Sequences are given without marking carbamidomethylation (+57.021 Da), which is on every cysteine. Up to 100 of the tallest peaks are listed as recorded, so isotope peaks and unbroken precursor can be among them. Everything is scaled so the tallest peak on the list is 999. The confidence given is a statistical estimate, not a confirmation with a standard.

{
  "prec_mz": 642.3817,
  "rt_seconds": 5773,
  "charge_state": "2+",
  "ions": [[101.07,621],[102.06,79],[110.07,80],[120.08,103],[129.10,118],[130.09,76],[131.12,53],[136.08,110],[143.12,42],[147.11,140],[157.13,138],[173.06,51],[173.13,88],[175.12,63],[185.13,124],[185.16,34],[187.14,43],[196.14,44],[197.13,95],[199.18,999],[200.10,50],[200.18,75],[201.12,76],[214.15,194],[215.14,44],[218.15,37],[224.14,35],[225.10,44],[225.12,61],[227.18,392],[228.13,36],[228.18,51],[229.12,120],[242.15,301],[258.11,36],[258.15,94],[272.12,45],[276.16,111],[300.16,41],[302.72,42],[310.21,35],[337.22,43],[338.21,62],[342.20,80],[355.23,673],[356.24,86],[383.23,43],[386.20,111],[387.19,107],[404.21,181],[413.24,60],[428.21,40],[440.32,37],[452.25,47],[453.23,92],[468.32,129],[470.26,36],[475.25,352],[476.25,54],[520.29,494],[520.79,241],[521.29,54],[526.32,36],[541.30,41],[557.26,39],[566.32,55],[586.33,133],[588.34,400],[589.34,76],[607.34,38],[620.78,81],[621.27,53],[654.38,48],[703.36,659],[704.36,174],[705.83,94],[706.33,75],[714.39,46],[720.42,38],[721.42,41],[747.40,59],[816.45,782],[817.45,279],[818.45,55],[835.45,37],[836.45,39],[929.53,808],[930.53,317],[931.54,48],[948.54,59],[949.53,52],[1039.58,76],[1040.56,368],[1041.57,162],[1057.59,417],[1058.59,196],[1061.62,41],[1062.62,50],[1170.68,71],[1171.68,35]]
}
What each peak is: Imm-Q = 101.07; Imm-E = 102.06; y1-18 = 129.10; y1-17 = 130.09; y1 = 147.11; int LA-28 = 157.13; int LA = 185.13; a2 = 199.18; int AQ = 200.10; a2 M+1 = 200.18; int LD-28 = 201.12; int LQ-28 = 214.15; b2 = 227.18; b2 M+1 = 228.18; int LD = 229.12; int LQ = 242.15; int QE = 258.11; y2-18 = 258.15; y2 = 276.16; int DLA = 300.16; b3-18 = 337.22; b3-17 = 338.21; int LLD = 342.20; b3 = 355.23; b3 M+1 = 356.24; y3-18 = 386.20; y3-17 = 387.19; y3 = 404.21; int LDLA = 413.24; int DLAQ = 428.21; a4 = 440.32; b4 = 468.32; int QLLD = 470.26; y4 = 475.25; y4 M+1 = 476.25; y9-18^2+ = 520.29; y9-18^2+ M+1 = 520.79; y9-18^2+ M+2 = 521.29; y5 = 588.34; y5 M+1 = 589.34; y6 = 703.36; y6 M+1 = 704.36; y7 = 816.45; y7 M+1 = 817.45; y7 M+2 = 818.45; y8 = 929.53; y8 M+1 = 930.53; y8 M+2 = 931.54; y9-18 = 1039.58; y9-17 = 1040.56; y9-17 M+1 = 1041.57; y9 = 1057.59; y9 M+1 = 1058.59; y10 = 1170.68; y10 M+1 = 1171.68
Proposed peptide: LLQLLDLAQEK (99%)
Formula: C58H102N14O18
Calculated monoisotopic mass: 1282.7497 Da
Intensity explained: 82%
Bond coverage: 10 of 10
Taxon: Homo sapiens
Precursor neutral mass: 1282.749 Da
Stretches of unproven order: none

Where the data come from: Species sampled: Homo sapiens. The sample: material: saliva; clinical group: healthy; fraction: 6. Fragmented by HCD.